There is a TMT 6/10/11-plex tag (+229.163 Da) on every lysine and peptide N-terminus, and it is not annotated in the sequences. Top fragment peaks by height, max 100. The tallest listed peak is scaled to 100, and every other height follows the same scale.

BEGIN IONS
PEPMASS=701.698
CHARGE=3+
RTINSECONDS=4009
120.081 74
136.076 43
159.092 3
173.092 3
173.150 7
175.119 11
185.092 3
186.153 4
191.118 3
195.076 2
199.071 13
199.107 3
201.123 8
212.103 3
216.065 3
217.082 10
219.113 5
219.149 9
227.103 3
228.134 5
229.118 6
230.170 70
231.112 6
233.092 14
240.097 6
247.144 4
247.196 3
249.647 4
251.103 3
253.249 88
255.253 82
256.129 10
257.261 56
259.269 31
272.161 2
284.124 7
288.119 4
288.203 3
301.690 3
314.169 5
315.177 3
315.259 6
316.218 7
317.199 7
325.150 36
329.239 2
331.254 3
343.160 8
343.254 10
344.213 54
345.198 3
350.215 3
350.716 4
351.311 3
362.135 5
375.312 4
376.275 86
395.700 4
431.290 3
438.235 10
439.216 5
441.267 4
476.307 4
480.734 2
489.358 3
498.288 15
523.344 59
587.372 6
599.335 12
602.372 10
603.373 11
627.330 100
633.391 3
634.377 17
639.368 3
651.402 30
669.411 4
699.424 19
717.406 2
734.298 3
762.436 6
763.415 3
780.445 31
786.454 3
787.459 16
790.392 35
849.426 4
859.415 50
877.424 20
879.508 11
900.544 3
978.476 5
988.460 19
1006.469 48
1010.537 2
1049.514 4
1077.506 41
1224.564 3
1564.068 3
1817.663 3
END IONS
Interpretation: NPGEYSEAFVEQFK, very high
Explained intensity: 63%
Bonds covered: 13 of 13
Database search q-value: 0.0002
Measured neutral mass: 2102.072 Da
Annotation: {"120.081": "immonium F", "136.076": "immonium Y", "191.118": "int(AF-CO)", "199.071": "int(SE-H2O)", "201.123": "int(VE-CO)", "217.082": "int(SE)", "219.113": "int(AF)", "219.149": "int(FV-CO)", "229.118": "int(VE)", "230.170": "intact tag", "233.092": "int(YS-H2O)", "247.144": "int(FV)", "251.103": "int(YS)", "284.124": "int(PGE)", "288.119": "int(SEA)", "316.218": "a1", "344.213": "b1", "376.275": "y1", "441.267": "b2", "498.288": "b3", "523.344": "y2", "599.335": "a4", "627.330": "b4", "633.391": "y3-H2O", "634.377": "y3-NH3", "651.402": "y3", "762.436": "y4-H2O", "763.415": "y4-NH3", "780.445": "y4", "790.392": "b5", "849.426": "a6", "859.415": "b6-H2O", "877.424": "b6", "879.508": "y5", "978.476": "a7", "988.460": "b7-H2O", "1006.469": "b7", "1049.514": "a8", "1077.506": "b8", "1224.564": "b9"}

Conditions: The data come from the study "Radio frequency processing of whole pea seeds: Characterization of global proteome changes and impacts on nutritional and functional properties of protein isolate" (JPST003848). Organism of origin: Lathyrus oleraceus subsp. oleraceus. Recorded for this sample: material: seed protein isolate. The enzyme used for digestion was trypsin. Source instrument: Q Exactive.